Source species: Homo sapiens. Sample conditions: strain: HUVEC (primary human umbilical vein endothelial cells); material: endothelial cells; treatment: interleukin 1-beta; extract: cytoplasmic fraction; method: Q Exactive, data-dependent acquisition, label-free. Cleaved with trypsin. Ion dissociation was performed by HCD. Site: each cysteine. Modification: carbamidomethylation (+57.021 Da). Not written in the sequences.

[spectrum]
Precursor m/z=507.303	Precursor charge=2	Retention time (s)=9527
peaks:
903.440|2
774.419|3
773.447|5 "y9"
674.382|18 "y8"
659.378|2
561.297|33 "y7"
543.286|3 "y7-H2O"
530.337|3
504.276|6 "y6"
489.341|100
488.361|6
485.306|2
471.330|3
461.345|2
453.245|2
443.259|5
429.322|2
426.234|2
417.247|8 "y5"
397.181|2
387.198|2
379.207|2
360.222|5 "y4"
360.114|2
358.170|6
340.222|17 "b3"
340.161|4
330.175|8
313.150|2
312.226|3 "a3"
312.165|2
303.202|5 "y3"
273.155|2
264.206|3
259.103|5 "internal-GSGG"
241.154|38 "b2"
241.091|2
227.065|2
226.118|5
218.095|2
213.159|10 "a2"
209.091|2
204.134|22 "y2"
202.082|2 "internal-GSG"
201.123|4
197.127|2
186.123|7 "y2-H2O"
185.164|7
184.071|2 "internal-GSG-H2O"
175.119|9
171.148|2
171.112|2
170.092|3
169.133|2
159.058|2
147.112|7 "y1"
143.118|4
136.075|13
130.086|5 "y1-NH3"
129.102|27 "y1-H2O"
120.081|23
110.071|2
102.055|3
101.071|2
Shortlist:
- [+42.0106]-VVVLGSGGVGK - 0.99
Share of listed intensity explained: 46%; Neutral mass: 1012.591 Da